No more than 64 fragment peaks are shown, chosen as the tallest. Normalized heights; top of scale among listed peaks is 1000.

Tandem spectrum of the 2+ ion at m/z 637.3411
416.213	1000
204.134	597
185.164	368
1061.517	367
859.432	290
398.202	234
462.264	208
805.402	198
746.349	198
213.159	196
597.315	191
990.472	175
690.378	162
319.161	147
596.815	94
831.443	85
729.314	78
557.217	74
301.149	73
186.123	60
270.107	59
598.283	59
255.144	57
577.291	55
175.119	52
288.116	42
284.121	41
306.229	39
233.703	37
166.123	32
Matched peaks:
mz,ion
175.119,y1 +R
462.264,y4 +LSS
577.291,y5 +D
690.378,y6 +L
805.402,y7 +D
990.472,y9 +GQ
1061.517,y10 +A
213.159,b2 +IV
185.164,a2
Top hit: IVAGQDLDLSSR
Assignment confidence: firm, 99%
Mods: none; Chemical formula: C53H92N16O20; Monoisotopic mass: 1272.6674 Da; Mass error: +0.2 ppm; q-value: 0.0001; Source protein: Filamentous haemagglutinin FhaB/tRNA nuclease CdiA-like TPS domain-containing protein (PA2462, Q9I120); Position in protein: 525-536; Protein's organism: Pseudomonas aeruginosa; Order not fixed by the main ion series: I1-V2, G4-Q5, L9-S11
Probable second peptide in the scan: KGDLSNMIPDGK (2+), giving b2 186.123, y2 204.134, b3 301.149, y3 319.161, y4 416.213, b7 746.349, b8 859.432

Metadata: The analysed material came from Pseudomonas aeruginosa PAO1. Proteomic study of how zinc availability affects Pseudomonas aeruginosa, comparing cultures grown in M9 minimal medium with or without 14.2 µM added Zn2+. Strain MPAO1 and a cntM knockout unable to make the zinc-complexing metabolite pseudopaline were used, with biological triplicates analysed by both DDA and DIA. Conditions of this sample: material: cells; medium: M9 minimal medium; time: 16 h (mid-log phase). enzyme=trypsin. Spectra from Q Exactive.